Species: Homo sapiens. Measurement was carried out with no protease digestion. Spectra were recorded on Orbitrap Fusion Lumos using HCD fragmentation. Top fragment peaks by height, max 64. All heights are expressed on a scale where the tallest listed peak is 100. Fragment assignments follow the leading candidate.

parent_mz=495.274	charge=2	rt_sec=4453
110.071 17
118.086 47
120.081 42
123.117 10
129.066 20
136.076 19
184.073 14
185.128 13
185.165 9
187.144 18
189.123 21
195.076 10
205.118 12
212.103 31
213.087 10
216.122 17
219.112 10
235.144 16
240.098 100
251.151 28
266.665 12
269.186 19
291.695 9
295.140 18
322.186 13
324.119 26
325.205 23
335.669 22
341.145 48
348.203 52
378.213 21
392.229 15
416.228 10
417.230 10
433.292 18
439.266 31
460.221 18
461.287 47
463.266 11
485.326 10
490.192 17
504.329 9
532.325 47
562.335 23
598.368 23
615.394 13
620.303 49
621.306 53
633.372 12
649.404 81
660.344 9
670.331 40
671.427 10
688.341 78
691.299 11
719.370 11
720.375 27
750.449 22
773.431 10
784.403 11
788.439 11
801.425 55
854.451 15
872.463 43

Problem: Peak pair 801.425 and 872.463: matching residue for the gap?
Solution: The difference is 71.038, which corresponds to alanine (A), residue mass 71.037.

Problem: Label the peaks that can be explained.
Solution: 118.086 = y(1) | 189.123 = y(2) | 439.266 = y(4) | 649.404 = y(6) | 325.205 = y(6)^2 | 750.449 = y(7) | 240.098 = b(2) | 341.145 = b(3) | 688.341 = b(6) | 801.425 = b(7) | 872.463 = b(8) | 324.119 = b(3)-NH3 | 670.331 = b(6)-H2O | 335.669 = b(6)-H2O^2 | 784.403 = b(7)-NH3 | 854.451 = b(8)-H2O | 212.103 = a(2) | 660.344 = a(6) | 773.431 = a(7) | 185.128 = internal LA | 251.151 = internal LH | 322.186 = internal HLA | 348.203 = internal PLH | 461.287 = internal PLHL | 532.325 = internal PLHLA | 110.071 = H immonium

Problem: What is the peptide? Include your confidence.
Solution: (pyro)-QQTPLHLAV
Certainty: confident

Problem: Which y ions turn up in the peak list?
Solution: y1, y2, y4, y6 and y7.